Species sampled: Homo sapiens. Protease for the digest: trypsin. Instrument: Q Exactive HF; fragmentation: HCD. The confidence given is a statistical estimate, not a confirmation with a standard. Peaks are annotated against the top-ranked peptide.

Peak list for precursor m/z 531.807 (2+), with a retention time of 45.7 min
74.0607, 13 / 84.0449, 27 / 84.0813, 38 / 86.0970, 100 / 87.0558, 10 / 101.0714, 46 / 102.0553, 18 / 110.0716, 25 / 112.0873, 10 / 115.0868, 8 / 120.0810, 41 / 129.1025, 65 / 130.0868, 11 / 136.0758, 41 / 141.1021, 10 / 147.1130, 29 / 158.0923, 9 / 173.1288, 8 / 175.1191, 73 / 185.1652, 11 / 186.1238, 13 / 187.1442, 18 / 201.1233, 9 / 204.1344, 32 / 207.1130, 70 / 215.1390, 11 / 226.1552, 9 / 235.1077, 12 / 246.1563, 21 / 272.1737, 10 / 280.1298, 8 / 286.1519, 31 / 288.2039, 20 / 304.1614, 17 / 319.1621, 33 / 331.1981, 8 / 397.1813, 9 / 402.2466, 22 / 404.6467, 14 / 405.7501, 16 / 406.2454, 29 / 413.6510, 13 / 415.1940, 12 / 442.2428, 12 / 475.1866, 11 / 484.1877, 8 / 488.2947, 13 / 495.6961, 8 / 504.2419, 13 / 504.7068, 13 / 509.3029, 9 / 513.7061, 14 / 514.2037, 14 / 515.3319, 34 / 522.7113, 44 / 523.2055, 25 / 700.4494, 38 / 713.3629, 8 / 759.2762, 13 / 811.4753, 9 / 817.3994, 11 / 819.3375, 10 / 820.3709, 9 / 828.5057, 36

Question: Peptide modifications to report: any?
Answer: Yes, the peptide bears carbamidomethylation on K4.

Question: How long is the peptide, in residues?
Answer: The peptide is 8 residues long.

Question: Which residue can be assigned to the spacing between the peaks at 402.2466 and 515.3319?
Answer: The two peaks differ by 113.0853; this matches leucine or isoleucine (L/I), residue mass 113.0841.

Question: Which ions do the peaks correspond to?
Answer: 175.1191 (y1 +R) | 402.2466 (y3 +QV) | 515.3319 (y4 +I) | 700.4494 (y5 +K(+57.02)) | 828.5057 (y6 +Q) | 488.2947 (y7^2+ +F) | 235.1077 (b2 +SF) | 158.0923 (y1-NH3) | 811.4753 (y6-NH3) | 406.2454 (y6-NH3^2+) | 207.1130 (a2) | 84.0449 (imm(Q-NH3)) | 86.0970 (imm(L/I)) | 101.0714 (imm(Q)) | 112.0873 (imm(R-NH3)) | 120.0810 (imm(F))

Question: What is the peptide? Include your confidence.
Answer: {"SFQK(+57.02)IQVR": "90%"}

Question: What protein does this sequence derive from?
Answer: Small ribosomal subunit protein eS7 (RPS7, P62081), residues 71 to 78.

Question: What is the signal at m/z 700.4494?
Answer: The peak at m/z 700.4494 belongs to y5, i.e. the last 5 residues (KIQVR), charge 1+.